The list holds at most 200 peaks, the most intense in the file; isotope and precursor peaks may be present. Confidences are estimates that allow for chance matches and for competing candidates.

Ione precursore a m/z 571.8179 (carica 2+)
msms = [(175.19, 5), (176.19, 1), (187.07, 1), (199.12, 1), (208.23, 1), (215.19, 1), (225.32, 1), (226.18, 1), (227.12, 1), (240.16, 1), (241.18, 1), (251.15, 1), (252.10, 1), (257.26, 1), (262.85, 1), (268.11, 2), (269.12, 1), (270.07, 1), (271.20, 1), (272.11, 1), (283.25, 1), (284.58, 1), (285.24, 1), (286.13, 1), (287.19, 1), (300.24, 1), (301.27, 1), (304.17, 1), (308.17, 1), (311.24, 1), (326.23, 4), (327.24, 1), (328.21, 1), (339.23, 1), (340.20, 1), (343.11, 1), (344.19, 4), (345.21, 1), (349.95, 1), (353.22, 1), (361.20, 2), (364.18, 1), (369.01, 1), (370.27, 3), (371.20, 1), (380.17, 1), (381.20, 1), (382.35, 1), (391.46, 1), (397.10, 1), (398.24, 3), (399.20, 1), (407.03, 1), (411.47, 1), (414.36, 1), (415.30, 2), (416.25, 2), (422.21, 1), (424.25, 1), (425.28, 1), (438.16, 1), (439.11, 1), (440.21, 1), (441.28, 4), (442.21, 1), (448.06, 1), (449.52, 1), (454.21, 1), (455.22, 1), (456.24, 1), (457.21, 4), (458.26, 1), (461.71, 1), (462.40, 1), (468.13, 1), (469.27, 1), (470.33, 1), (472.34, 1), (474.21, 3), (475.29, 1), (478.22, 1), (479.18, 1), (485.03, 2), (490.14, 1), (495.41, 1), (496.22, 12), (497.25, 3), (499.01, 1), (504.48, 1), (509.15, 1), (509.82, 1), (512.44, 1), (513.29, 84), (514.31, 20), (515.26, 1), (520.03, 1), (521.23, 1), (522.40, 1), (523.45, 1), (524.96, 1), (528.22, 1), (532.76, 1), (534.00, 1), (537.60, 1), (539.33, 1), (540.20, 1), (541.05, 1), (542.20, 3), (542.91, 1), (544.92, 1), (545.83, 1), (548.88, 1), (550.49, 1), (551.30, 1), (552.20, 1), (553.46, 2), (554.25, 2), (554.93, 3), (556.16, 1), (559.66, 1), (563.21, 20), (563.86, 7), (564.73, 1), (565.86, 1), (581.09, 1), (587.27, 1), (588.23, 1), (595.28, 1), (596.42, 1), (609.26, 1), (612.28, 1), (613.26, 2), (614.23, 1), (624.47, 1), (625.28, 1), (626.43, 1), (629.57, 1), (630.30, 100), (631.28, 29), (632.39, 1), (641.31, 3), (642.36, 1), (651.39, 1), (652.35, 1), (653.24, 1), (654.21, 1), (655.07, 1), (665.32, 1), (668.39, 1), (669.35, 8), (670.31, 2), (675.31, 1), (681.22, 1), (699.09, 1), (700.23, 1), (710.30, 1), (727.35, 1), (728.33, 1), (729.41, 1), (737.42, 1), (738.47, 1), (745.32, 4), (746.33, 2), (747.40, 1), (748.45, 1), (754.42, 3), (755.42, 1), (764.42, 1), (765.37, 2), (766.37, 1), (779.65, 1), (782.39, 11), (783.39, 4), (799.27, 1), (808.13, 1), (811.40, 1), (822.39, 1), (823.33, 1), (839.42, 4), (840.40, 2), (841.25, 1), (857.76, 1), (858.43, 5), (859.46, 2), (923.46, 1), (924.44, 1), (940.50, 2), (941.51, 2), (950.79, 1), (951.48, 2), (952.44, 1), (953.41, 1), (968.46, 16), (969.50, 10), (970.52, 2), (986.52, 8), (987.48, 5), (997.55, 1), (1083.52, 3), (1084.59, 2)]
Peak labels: y1 (175.19); y3 (361.20); y4 (474.21); y6 (630.30); y7 (745.32); y8 (858.43); y9 (986.52); b3 (398.24); b4 (513.29); b6 (669.35); b7 (782.39); b8 (839.42); b9 (968.46); y3-NH3 (344.19); y4-NH3 (457.21); y6-NH3 (613.26); b2-NH3 (268.11); b4-NH3 (496.22); b9-NH3 (951.48); a3 (370.27); a6 (641.31); a7 (754.42); a9 (940.50); b3+i (399.20); y4-NH3+i (458.26); y4+i (475.29); b4-NH3+i (497.25); b4+i (514.31); y6-NH3+i (614.23); y6+i (631.28); b6+i (670.31); y7+i (746.33); b7+i (783.39); b8+i (840.40); y8+i (859.46); b9-NH3+i (952.44); y9+i (987.48)
Interpretation: RQLDGVLGER
Posterior probability: 0.99
Chemical formula: C47H83N17O16
Matched intensity: 71%
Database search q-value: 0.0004
From protein: Keratin, type II cytoskeletal 5 (Krt5, Q922U2)
Location: 222-231
Taxon: Mus musculus
Measured neutral mass: 1141.621 Da
Residues the ladder does not order: G5-V6

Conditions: This sample is of Mus musculus origin. Recorded for this sample: treatment: pulsed SILAC heavy lysine diet. The digesting enzyme was trypsin. Fragmentation by CID. Low-resolution MS/MS; allow 0.5 m/z on fragment masses.